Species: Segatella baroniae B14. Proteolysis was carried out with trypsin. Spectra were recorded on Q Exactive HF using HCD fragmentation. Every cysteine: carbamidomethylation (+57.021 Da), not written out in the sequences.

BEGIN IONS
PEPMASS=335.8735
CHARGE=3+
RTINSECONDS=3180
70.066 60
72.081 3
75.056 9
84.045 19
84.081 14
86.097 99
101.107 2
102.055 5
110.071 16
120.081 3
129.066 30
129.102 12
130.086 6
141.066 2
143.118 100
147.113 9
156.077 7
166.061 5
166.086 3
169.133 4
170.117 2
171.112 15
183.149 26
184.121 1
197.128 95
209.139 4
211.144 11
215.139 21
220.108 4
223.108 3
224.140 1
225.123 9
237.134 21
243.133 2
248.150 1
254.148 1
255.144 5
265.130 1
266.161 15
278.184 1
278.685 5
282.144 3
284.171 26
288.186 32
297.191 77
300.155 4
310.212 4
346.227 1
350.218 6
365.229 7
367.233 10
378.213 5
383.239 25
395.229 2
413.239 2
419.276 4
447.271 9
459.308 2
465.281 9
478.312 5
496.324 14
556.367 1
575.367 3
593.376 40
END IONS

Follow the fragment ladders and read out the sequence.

With m/z 335.8735 and charge 3+, the precursor has a neutral mass of 1004.599 Da.

y series from the C-terminal end, starting value H2O + H+ (19.018):
y1 147.113: +128.095 = K
y2 284.171: +137.058 = H
y3 383.239: +99.068 = V
y4 496.324: +113.085 = L/I
y5 593.376: +97.052 = P
Last y ion to MH+: 412.23 = a stretch that the mass alone does not identify

Reading from the N-terminal end, the b series starts at a proton (1.007):
b2 243.133: +242.126 = a gap that may be E + L/I, or K + N (this step gives no order)
b3 300.155: +57.022 = G
b4 413.239: +113.084 = L/I

These steps get as far as (242.126 Da)GLPLVHK, leaving the gaps open. Read L as L or I.

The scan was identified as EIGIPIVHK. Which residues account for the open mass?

242.126: EI, 242.127 by calculation
The whole peptide comes to 1004.602 Da, against 1004.599 measured.

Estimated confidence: confident
Peak identities: {"y1": 147.113, "y2": 284.171, "y3": 383.239, "y4": 496.324, "y5": 593.376, "y5++": 297.191, "b2": 243.133, "b3": 300.155, "b4": 413.239, "y1-H2O": 129.102, "y1-NH3": 130.086, "y2-H2O": 266.161, "y3-H2O": 365.229, "y4-H2O": 478.312, "b2-H2O": 225.123, "b3-H2O": 282.144, "b4-H2O": 395.229, "a1": 102.055, "a2": 215.139, "int(IG-CO)": 143.118, "int(IG)": 171.112, "int(IP-CO)": 183.149, "int(VH-CO)": 209.139, "int(IP)": 211.144, "int(VH)": 237.134, "int(PIV)": 310.212, "int(IVH)": 350.218, "int(PIVH)": 447.271, "Imm-P": 70.066, "Imm-V": 72.081, "Imm-E-H2O": 84.045, "Imm-K-NH3": 84.081, "Imm-L/I": 86.097, "Imm-K": 101.107, "Imm-H": 110.071}